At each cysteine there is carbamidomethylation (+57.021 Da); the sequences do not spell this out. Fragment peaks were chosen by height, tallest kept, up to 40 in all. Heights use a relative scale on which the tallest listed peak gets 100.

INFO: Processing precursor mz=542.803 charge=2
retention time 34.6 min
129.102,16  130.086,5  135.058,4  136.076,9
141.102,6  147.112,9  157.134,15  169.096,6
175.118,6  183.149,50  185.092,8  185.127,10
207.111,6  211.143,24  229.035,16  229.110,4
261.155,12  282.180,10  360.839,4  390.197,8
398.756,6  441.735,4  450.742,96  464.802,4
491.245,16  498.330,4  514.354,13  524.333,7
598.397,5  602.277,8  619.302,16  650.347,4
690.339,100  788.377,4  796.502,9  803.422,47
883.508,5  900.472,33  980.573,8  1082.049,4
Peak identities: 690.339 (y7); 450.742 (y9(2+)); 183.149 (internal PL-CO); 803.422 (y8); 900.472 (y9); 211.143 (internal PL); 491.245 (y5); 129.102 (y1-H2O); 619.302 (y6); 157.134 (a2); 261.155 (y3); 282.180 (b3); 185.127 (b2); 147.112 (y1); 602.277 (y6-NH3); 390.197 (y4); 169.096 (internal AP); 141.102 (internal AP-CO); 130.086 (y1-NH3); 441.735 (y9-H2O(2+))
Peptide: LAPLAQTEGGK
How sure: 99%
Close rivals: none found
PTMs: none | Molecular formula: C47H81N13O16 | Matched intensity: 79% | From protein: Ankyrin-3 (ANK3, Q12955) | Protein's organism: Homo sapiens | Measured neutral mass: 1083.591 Da | Order taken from the database: L1-A2

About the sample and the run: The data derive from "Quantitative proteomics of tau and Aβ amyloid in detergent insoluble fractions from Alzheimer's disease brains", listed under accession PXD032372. Taxonomy: Homo sapiens. Recorded for this sample: material: frontal cortex; clinical group: Alzheimer's disease. The digestion used trypsin. For these measurements the instrument was Orbitrap Eclipse and fragmentation was done by HCD.